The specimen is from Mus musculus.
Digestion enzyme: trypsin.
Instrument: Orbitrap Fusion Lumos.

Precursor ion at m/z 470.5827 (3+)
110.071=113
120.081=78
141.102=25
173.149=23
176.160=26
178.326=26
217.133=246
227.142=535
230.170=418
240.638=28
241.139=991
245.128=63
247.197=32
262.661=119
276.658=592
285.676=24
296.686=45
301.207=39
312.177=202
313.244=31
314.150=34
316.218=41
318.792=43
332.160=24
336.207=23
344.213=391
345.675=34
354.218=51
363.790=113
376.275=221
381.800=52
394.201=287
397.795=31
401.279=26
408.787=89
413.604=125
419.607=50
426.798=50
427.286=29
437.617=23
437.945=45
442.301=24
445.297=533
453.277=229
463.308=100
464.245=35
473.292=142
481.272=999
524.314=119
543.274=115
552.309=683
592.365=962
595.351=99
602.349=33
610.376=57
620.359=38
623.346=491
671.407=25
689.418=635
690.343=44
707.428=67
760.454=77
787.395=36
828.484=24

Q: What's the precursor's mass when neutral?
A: In daltons, 1408.726, from (m/z − 1.00728) × 3.

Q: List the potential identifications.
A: [TMT6plex]-NHAAPFS[Phospho]K[TMT6plex], 0.99

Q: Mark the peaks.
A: 481.272 (b2), 241.139 (b2 2+), 592.365 (y3-H3PO4), 552.309 (b3), 689.418 (y4-H3PO4), 276.658 (b3 2+), 445.297 (y2-H3PO4), 623.346 (b4), 230.170 (whole tag), 344.213 (b1), 394.201 (y4 2+), 217.133 (internal PF-CO), 453.277 (a2), 376.275 (y1), 312.177 (b4 2+), 524.314 (a3), 543.274 (y2), 110.071 (imm H), 595.351 (a4), 120.081 (imm F), 760.454 (y5-H3PO4), 245.128 (internal PF), 296.686 (y3-H3PO4 2+), 690.343 (y3), 316.218 (a1), 787.395 (y4), 464.245 (b2-NH3), 345.675 (y3 2+)

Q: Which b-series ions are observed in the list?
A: b1, b2, b3 and b4.